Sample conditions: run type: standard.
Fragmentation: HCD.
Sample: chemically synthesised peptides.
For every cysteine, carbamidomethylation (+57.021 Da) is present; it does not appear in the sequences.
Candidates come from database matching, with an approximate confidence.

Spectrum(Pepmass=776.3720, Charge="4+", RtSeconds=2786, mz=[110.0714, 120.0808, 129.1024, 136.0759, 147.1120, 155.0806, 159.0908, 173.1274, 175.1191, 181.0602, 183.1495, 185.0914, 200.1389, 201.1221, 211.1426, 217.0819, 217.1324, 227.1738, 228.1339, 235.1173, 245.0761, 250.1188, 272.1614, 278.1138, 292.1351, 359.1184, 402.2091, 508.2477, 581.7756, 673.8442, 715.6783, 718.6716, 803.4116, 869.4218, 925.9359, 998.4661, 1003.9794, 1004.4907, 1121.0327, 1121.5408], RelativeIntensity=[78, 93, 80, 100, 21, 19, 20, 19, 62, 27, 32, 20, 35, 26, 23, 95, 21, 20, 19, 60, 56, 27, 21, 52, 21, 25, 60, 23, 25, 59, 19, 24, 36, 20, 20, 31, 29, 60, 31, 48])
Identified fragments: 110.0714 [imm(H)] | 120.0808 [imm(F)] | 136.0759 [imm(Y)] | 175.1191 [y1] | 183.1495 [LP-CO internal] | 200.1389 [NL-CO internal] | 211.1426 [LP internal] | 217.0819 [a2] | 227.1738 [LL internal] | 228.1339 [NL internal] | 235.1173 [PH internal] | 245.0761 [b2] | 250.1188 [NY-CO internal] | 278.1138 [NY internal] | 359.1184 [b3] | 402.2091 [y6(2+)] | 508.2477 [y8(2+)] | 581.7756 [y9(2+)] | 673.8442 [y11(2+)] | 803.4116 [y6] | 925.9359 [y15(2+)] | 998.4661 [y8-NH3] | 1003.9794 [y17(2+)] | 1121.0327 [y19(2+)] | 1121.5408 [y19(2+)+i]
Sequence: DENYNLLPHGVNFQDAIFPDTQENRR (fairly high)
Mods: none; Molecular formula: C135H200N40O45; Explained intensity: 73%; Backbone bonds with an ion: 10 of 25